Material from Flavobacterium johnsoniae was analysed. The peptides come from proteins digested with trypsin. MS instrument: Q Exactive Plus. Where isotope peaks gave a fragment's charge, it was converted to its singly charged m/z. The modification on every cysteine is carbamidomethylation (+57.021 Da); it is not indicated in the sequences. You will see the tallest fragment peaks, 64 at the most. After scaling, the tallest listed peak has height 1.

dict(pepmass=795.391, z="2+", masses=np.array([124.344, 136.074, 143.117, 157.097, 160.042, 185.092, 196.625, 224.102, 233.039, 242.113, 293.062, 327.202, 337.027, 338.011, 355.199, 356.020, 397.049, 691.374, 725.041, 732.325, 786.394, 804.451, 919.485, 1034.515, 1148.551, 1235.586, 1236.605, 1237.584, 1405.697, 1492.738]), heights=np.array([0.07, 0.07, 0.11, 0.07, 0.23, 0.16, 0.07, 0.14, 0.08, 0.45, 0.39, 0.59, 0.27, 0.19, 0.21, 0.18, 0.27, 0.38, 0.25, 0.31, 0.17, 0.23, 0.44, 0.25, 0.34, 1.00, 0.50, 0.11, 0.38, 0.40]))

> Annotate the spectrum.
691.374 → y6
804.451 → y7 +L
919.485 → y8 +D
1034.515 → y9 +D
1148.551 → y10 +N
1235.586 → y11 +S
1405.697 → y13 +GI
1492.738 → y14 +S
185.092 → b2 +PS
242.113 → b3 +G
355.199 → b4 +I
224.102 → b3-H2O
157.097 → a2
327.202 → a4
786.394 → parent-H2O^2+

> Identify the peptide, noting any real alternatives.
PSGISNDDLSLNTTR
Reliability: 99%
Alternatives: none